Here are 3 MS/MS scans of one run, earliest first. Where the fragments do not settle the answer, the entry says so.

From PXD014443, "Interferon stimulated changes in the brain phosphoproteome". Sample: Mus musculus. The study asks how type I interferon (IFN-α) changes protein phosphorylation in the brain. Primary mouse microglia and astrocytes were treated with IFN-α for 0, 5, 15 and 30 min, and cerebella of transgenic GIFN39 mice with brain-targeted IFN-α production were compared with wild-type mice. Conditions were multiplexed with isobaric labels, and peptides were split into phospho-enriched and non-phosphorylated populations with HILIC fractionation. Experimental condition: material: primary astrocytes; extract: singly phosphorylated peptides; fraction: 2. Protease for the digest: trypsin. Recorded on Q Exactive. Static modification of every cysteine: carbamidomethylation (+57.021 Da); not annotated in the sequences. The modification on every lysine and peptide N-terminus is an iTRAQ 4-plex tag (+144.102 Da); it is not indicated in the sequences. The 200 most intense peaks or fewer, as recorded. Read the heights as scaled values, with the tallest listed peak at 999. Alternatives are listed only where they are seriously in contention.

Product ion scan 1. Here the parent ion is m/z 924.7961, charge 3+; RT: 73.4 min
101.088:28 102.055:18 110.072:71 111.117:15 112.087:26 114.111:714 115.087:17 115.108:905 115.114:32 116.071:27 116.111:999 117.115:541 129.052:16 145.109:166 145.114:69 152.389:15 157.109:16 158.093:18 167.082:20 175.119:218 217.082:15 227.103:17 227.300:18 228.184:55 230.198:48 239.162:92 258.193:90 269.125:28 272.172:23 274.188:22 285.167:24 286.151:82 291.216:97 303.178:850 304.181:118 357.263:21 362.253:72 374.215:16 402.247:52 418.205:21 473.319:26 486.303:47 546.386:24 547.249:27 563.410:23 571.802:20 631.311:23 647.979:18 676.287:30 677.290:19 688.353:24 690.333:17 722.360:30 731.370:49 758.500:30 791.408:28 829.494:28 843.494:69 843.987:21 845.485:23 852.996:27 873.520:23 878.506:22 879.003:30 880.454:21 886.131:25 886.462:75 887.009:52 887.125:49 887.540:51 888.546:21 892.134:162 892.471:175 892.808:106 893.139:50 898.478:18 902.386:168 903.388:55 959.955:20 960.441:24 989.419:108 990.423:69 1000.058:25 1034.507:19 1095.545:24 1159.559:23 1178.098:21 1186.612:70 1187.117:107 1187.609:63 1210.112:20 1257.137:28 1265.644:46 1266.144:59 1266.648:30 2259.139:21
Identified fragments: {"175.119": "y1", "303.178": "y2", "418.205": "y3", "547.249": "y4", "676.287": "y5", "902.386": "y7", "989.419": "y8", "631.311": "y9++", "731.370": "y11++", "258.193": "b1", "357.263": "b2", "486.303": "b3", "758.500": "b4", "887.540": "b5", "1178.098": "b16++", "157.109": "y1-H2O", "158.093": "y1-NH3", "285.167": "y2-H2O", "286.151": "y2-NH3", "722.360": "y11-H2O++", "843.494": "b11-H3PO4++", "887.009": "b12-H3PO4++", "1000.058": "b14-H3PO4++", "1186.612": "b17-H3PO4++", "230.198": "a1", "892.134": "precursor-H3PO4+++", "217.082": "int. ES", "227.103": "int. PE", "402.247": "int. EK", "473.319": "int. SLK", "102.055": "imm. E", "112.087": "imm. R-NH3", "145.109": "tag ion", "114.111": "reporter ion", "115.108": "reporter ion", "115.114": "reporter ion", "116.111": "reporter ion", "117.115": "reporter ion", "304.181": "y2 M+1", "677.290": "y5 M+1", "888.546": "b5 M+1", "892.471": "precursor-H3PO4+++ M+1", "892.808": "precursor-H3PO4+++ M+2", "893.139": "precursor-H3PO4+++ M+3", "903.388": "y7 M+1", "990.423": "y8 M+1", "1187.117": "b17-H3PO4++ M+1", "1187.609": "b17-H3PO4++ M+2"}
Best hit: LVEKES(+79.97)QESLKSPEEEDQR
P(correct): 0.50
Could also be: LVEKESQES(+79.97)LKSPEEEDQR, probability 0.45

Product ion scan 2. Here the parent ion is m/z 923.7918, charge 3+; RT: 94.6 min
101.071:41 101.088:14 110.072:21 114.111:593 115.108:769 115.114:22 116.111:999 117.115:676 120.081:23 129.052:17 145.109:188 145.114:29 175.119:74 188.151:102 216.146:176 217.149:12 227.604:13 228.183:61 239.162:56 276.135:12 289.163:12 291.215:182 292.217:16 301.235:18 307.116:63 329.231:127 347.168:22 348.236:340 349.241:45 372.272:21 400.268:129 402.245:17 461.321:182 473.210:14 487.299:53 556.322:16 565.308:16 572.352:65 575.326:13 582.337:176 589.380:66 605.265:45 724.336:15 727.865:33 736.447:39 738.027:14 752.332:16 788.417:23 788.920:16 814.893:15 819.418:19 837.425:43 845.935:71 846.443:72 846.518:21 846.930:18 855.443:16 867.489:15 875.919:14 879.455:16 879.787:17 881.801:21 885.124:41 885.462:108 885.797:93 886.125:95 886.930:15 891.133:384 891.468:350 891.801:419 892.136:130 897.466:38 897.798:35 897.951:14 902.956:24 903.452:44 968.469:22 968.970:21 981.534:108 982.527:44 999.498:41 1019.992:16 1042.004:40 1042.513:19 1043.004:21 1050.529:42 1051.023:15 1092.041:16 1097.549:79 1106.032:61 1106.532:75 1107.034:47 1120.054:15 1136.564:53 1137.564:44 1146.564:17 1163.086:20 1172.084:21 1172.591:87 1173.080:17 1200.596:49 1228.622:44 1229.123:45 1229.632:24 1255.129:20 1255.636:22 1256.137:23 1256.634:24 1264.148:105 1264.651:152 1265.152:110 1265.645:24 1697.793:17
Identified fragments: {"291.215": "y1", "348.236": "y2", "461.321": "y3", "589.380": "y4", "736.447": "y5", "867.489": "y6", "981.534": "y7", "727.865": "y11++", "814.893": "y13++", "216.146": "b1", "329.231": "b2", "400.268": "b3", "487.299": "b4", "1228.622": "b9", "572.352": "y4-NH3", "1697.793": "y14-H3PO4", "1136.564": "y18-H3PO4++", "1172.084": "y19-H3PO4++", "556.322": "b5-H2O", "788.417": "b13-H3PO4++", "845.935": "b14-H3PO4++", "902.956": "b15-H3PO4++", "968.469": "b16-H3PO4++", "1042.004": "b17-H3PO4++", "1106.032": "b18-H3PO4++", "188.151": "a1", "301.235": "a2", "372.272": "a3", "891.133": "precursor-H3PO4+++", "276.135": "int. FQ", "575.326": "int. SSKQ", "101.071": "imm. Q", "120.081": "imm. F", "145.109": "tag ion", "114.111": "reporter ion", "115.108": "reporter ion", "115.114": "reporter ion", "116.111": "reporter ion", "117.115": "reporter ion", "217.149": "b1 M+1", "292.217": "y1 M+1", "349.241": "y2 M+1", "788.920": "b13-H3PO4++ M+1", "846.443": "b14-H3PO4++ M+1", "891.468": "precursor-H3PO4+++ M+1", "891.801": "precursor-H3PO4+++ M+2", "892.136": "precursor-H3PO4+++ M+3", "903.452": "b15-H3PO4++ M+1", "968.970": "b16-H3PO4++ M+1", "1042.513": "b17-H3PO4++ M+1", "1106.532": "b18-H3PO4++ M+1", "1107.034": "b18-H3PO4++ M+2", "1229.632": "b9 M+1"}
Best hit: ALASSKQS(+79.97)SSSRDDNMFQIGK
P(correct): 0.55
Could also be: ALASS(+79.97)KQSSSSRDDNMFQIGK, probability 0.20; ALASSKQSSS(+79.97)SRDDNMFQIGK, probability 0.10; ALASSKQSS(+79.97)SSRDDNMFQIGK, probability 0.05

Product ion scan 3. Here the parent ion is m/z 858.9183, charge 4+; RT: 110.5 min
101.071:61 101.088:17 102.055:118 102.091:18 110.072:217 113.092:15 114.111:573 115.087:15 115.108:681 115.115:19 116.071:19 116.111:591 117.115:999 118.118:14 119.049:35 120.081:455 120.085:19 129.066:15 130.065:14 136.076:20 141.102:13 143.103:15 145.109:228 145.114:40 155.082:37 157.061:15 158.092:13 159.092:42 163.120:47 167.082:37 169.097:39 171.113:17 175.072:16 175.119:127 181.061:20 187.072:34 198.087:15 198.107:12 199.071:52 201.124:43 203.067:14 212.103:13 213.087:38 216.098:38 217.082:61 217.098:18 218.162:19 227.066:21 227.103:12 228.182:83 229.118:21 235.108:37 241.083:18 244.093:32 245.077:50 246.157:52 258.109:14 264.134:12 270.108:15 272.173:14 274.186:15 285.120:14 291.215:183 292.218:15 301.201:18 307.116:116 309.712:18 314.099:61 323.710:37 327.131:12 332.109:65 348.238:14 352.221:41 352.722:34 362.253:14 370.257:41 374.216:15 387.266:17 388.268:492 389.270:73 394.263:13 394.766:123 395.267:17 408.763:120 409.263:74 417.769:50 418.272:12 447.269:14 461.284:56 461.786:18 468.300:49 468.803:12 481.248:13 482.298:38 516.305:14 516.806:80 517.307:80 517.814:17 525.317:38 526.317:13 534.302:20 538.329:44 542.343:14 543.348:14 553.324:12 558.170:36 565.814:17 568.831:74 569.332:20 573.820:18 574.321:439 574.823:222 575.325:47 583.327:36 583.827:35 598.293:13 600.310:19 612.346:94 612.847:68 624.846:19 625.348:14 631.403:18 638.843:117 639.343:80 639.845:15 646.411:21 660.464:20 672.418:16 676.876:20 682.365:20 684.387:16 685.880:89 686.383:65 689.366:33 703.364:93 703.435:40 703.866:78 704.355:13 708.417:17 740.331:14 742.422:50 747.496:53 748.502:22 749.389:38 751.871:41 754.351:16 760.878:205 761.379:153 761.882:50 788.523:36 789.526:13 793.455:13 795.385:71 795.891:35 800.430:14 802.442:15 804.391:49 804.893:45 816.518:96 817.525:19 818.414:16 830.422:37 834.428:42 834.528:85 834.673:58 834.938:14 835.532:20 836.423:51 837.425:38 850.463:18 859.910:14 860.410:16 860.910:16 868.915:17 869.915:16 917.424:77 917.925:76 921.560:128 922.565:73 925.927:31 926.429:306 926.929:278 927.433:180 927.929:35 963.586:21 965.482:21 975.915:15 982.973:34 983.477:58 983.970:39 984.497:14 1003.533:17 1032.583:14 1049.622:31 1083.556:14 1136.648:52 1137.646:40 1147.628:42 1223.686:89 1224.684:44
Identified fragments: {"291.215": "y1", "388.268": "y2", "660.464": "y3", "747.496": "y4", "834.528": "y5", "417.769": "y5++", "921.560": "y6", "461.284": "y6++", "1049.622": "y7", "525.317": "y7++", "1136.648": "y8", "568.831": "y8++", "1223.686": "y9", "612.346": "y9++", "685.880": "y10++", "742.422": "y11++", "965.482": "y15++", "246.157": "b1", "374.216": "b2", "646.411": "b3", "323.710": "b3++", "703.435": "b4", "352.221": "b4++", "816.518": "b5", "408.763": "b5++", "963.586": "b6", "482.298": "b6++", "274.186": "y1-NH3", "370.257": "y2-H2O", "1032.583": "y7-NH3", "516.305": "y7-H2O++", "676.876": "y10-H2O++", "516.806": "b7-H3PO4++", "1147.628": "b8-H3PO4", "574.321": "b8-H3PO4++", "638.843": "b9-H3PO4++", "703.364": "b10-H3PO4++", "760.878": "b11-H3PO4++", "804.391": "b12-H3PO4++", "868.915": "b13-H3PO4++", "926.429": "b14-H3PO4++", "982.973": "b15-H3PO4++", "218.162": "a1", "788.523": "a5", "834.428": "precursor-H3PO4++++", "157.061": "int. SS-H2O", "171.113": "int. GL", "175.072": "int. SS", "198.087": "int. SQ-H2O", "199.071": "int. SE-H2O", "201.124": "int. DL-CO", "203.067": "int. DS", "216.098": "int. SQ", "217.082": "int. SE", "217.098": "int. FS-H2O", "227.066": "int. DE-H2O", "229.118": "int. DL", "235.108": "int. FS", "245.077": "int. DE", "314.099": "int. EDS-H2O", "332.109": "int. EDS", "447.269": "int. SSK", "534.302": "int. SSSK", "101.071": "imm. Q", "102.055": "imm. E", "120.081": "imm. F", "145.109": "tag ion", "114.111": "reporter ion", "115.108": "reporter ion", "115.115": "reporter ion", "116.111": "reporter ion", "117.115": "reporter ion", "118.118": "reporter ion M+1", "292.218": "y1 M+1", "352.722": "b4++ M+1", "389.270": "y2 M+1", "409.263": "b5++ M+1", "418.272": "y5++ M+1", "461.786": "y6++ M+1", "517.307": "b7-H3PO4++ M+1", "569.332": "y8++ M+1", "574.823": "b8-H3PO4++ M+1", "575.325": "b8-H3PO4++ M+2", "612.847": "y9++ M+1", "639.343": "b9-H3PO4++ M+1", "639.845": "b9-H3PO4++ M+2", "686.383": "y10++ M+1", "703.866": "b10-H3PO4++ M+1", "748.502": "y4 M+1", "761.379": "b11-H3PO4++ M+1", "761.882": "b11-H3PO4++ M+2", "789.526": "a5 M+1", "804.893": "b12-H3PO4++ M+1", "817.525": "b5 M+1", "834.673": "precursor-H3PO4++++ M+1", "835.532": "y5 M+1", "922.565": "y6 M+1", "926.929": "b14-H3PO4++ M+1", "927.433": "b14-H3PO4++ M+2", "927.929": "b14-H3PO4++ M+3", "983.477": "b15-H3PO4++ M+1", "983.970": "b15-H3PO4++ M+2", "1137.646": "y8 M+1", "1224.684": "y9 M+1"}
Best hit: TQKGLFS(+79.97)DEEDSEDLFSSQSSSKPK
P(correct): 0.99
Could also be: none in contention